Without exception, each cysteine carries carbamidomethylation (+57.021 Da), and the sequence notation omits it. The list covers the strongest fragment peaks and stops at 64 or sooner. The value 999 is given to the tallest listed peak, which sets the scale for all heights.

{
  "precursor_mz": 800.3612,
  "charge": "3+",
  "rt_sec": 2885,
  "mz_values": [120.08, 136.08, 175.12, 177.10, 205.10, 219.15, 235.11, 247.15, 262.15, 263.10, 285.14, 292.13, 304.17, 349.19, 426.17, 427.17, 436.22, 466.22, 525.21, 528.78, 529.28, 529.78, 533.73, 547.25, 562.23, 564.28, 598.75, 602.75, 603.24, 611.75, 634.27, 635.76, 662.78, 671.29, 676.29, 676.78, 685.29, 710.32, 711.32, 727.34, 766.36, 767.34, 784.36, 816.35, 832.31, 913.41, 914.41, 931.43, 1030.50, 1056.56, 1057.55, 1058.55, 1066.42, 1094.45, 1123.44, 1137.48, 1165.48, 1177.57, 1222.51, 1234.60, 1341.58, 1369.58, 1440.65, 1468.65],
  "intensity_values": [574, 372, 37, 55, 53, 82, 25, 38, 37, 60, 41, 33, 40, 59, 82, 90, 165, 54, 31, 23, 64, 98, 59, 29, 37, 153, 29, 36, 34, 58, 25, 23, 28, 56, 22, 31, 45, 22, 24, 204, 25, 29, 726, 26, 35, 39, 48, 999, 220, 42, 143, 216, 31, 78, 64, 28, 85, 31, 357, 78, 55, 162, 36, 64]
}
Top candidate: VNTDRDDDYAGFVFGYQSSSR
Conf.: 0.99
Modified residues: none
Chemical formula: C103H147N29O38
Intensity explained: 80%
Protein match: Thrombospondin-2 (THBS2, P35442)
Residues: 1016-1036
Protein's organism: Homo sapiens
Fragment annotation: [(175.12, "y1"), (262.15, "y2"), (349.19, "y3"), (436.22, "y4"), (564.28, "y5"), (727.34, "y6"), (784.36, "y7"), (931.43, "y8"), (466.22, "y8++"), (1030.50, "y9"), (1177.57, "y10"), (1234.60, "y11"), (816.35, "b7"), (1094.45, "b9"), (1165.48, "b10"), (1222.51, "b11"), (611.75, "b11++"), (1369.58, "b12"), (685.29, "b12++"), (1468.65, "b13"), (547.25, "y5-NH3"), (710.32, "y6-NH3"), (766.36, "y7-H2O"), (767.34, "y7-NH3"), (914.41, "y8-NH3"), (285.14, "b5-NH3++"), (602.75, "b11-H2O++"), (603.24, "b11-NH3++"), (676.29, "b12-H2O++"), (676.78, "b12-NH3++"), (1137.48, "a10"), (1341.58, "a12"), (1440.65, "a13"), (177.10, "int GF-CO"), (205.10, "int GF"), (219.15, "int FV-CO"), (235.11, "int YA"), (247.15, "int FV"), (292.13, "int YQ"), (304.17, "int GFV"), (120.08, "F immonium"), (136.08, "Y immonium")]

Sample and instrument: The sample under study is from Homo sapiens. Ion dissociation was performed by HCD.